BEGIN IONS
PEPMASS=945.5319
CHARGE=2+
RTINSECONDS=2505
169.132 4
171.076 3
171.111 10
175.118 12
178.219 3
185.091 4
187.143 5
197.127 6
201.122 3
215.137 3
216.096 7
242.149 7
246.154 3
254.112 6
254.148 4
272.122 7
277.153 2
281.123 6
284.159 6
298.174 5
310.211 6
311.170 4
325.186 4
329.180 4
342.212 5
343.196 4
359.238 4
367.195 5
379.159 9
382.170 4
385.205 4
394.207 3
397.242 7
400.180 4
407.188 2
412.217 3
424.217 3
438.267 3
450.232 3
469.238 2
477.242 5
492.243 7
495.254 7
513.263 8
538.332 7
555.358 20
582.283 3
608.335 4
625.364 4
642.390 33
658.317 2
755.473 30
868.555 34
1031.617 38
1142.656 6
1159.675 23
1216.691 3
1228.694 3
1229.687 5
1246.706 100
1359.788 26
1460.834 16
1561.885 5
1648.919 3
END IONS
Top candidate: LGASTTISQYIISPVLAR - 0.99
Mods: none; Molecular formula: C85H144N22O26; Theoretical neutral mass: 1889.0622 Da; Precursor error: -6.9 ppm; Intensity explained: 84%; Bond coverage: 15 of 17; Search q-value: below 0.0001
Fragment ions:
1246.706 y11
1031.617 y9
868.555 y8
642.390 y6
755.473 y7
1359.788 y12
1159.675 y10
555.358 y5
1460.834 y13
175.118 y1
171.111 b2
379.159 internal SQY
513.263 b6-H2O
242.149 b3
538.332 y5-NH3
216.096 internal SQ
492.243 internal ISQY
397.242 internal ISPV
1142.656 y10-NH3
284.159 internal SPV
197.127 internal PV
310.211 internal PVL
1229.687 y11-NH3
298.174 internal ISP
1561.885 y14
187.143 internal TI-CO
342.212 y3-NH3
359.238 y3
329.180 b4
311.170 b4-H2O
625.364 y6-NH3
185.091 internal SP
169.132 internal PV-CO
1228.694 y11-H2O
215.137 internal TI
412.217 b5-H2O
246.154 y2
201.122 internal IS
1648.919 y15
277.153 internal YI

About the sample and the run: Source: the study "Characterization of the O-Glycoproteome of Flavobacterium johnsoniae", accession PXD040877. Sample from Flavobacterium johnsoniae UW101. Sample conditions: strain: UW101; material: soluble fraction; extract: SDS-PAGE gel bands, trypsin digest. Proteins were proteolysed with trypsin. The data come from Orbitrap Fusion Lumos.